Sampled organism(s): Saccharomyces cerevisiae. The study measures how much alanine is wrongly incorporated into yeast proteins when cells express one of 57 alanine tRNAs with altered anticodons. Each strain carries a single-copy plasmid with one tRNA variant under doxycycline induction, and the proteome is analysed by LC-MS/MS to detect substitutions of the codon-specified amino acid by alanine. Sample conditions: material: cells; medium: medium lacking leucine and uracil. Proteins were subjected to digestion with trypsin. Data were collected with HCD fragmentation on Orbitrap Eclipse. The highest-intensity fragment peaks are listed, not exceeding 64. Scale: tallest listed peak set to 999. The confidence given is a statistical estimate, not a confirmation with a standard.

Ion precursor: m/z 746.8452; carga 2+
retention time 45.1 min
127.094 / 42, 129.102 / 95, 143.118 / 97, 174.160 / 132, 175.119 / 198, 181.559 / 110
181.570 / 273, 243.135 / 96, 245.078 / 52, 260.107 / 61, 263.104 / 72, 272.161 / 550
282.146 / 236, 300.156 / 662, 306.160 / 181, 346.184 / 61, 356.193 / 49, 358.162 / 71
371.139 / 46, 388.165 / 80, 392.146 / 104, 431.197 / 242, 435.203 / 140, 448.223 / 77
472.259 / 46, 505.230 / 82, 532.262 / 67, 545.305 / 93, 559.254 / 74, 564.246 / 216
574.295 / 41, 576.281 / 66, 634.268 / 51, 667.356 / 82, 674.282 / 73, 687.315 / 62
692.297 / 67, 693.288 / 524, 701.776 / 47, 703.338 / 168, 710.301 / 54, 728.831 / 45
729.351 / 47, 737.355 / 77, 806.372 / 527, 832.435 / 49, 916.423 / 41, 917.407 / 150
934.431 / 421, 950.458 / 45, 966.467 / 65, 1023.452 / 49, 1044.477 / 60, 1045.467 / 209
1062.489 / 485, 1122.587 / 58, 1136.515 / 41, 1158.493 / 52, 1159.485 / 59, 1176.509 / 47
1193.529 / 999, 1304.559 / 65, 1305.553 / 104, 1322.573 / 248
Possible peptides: {"K[+42.0106]EMQQIEEEMR": "99%"}
Modified residues: acetylation on K1
Calculated monoisotopic mass: 1491.6698 Da
Mass error: +4.1 ppm
From protein: Nucleolar complex-associated protein 3 (NOC3, Q07896)
Location: 378-388
Organism: Saccharomyces cerevisiae
Precursor neutral mass: 1491.676 Da
Residues whose order the peaks leave open: none
Ion assignments: 143.12 a1 | 175.12 y1 | 243.14 int(IE) | 260.11 int(MQ) | 272.16 a2 | 282.15 b2-18 | 300.16 b2 | 306.16 y2 | 388.17 int(MQQ) | 431.20 b3 | 435.20 y3 | 559.25 b4 | 564.25 y4 | 687.32 b5 | 693.29 y5 | 806.37 y6 | 916.42 y7-18 | 917.41 y7-17 | 934.43 y7 | 1044.48 y8-18 | 1045.47 y8-17 | 1062.49 y8 | 1176.51 y9-17 | 1193.53 y9 | 1304.56 y10-18 | 1305.55 y10-17 | 1322.57 y10